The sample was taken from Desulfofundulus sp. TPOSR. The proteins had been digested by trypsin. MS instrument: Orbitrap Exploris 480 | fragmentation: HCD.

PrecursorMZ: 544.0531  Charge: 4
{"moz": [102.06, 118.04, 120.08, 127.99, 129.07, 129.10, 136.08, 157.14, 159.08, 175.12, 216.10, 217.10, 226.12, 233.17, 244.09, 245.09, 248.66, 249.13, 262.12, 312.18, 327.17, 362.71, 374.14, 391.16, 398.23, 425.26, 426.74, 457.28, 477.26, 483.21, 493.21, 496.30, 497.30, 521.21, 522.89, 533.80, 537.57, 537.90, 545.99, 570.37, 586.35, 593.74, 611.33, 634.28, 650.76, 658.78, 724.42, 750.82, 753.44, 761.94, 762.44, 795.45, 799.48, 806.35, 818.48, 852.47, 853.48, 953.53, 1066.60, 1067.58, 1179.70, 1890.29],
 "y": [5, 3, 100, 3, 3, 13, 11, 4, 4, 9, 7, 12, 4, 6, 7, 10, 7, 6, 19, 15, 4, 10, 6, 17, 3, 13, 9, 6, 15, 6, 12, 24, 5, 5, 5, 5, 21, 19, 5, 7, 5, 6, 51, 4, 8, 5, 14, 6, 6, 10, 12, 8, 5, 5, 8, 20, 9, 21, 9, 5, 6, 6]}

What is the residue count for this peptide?
Number of residues: 19.

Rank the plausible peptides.
1. FNEFITNKLLTGALDALHR, high, 99%

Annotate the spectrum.
120.08,imm(F)
611.33,y5
496.30,y4
953.53,y9
852.47,y8
262.12,b2
391.16,b3
477.26,y9++
312.18,y2
724.42,y6
425.26,y3
762.44,y14++ 13C
245.09,b2-NH3
761.94,y14++
362.71,y6++
426.74,y8++
175.12,y1
1066.60,y10
795.45,y7
818.48,y15++
216.10,int(TN)
248.66,y4++
244.09,int(NE)
753.44,y14-NH3++
374.14,b3-NH3
1179.70,y11
457.28,int(ITNK)
521.21,b4-NH3
102.06,imm(E)
533.80,y10++
545.99,y15+++
634.28,b5-NH3
159.08,int(TG)
129.07,int(GA)
398.23,y7++

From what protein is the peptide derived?
6,7-dimethyl-8-ribityllumazine synthase (ribH, A0A6N7IVU4, Desulfofundulus thermobenzoicus), residues 23 to 41 (not unique: other genes encoding it, 1).

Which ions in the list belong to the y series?
y1, y2, y3, y4, y5, y6, y7, y8, y9, y10, y11, y14 and y15.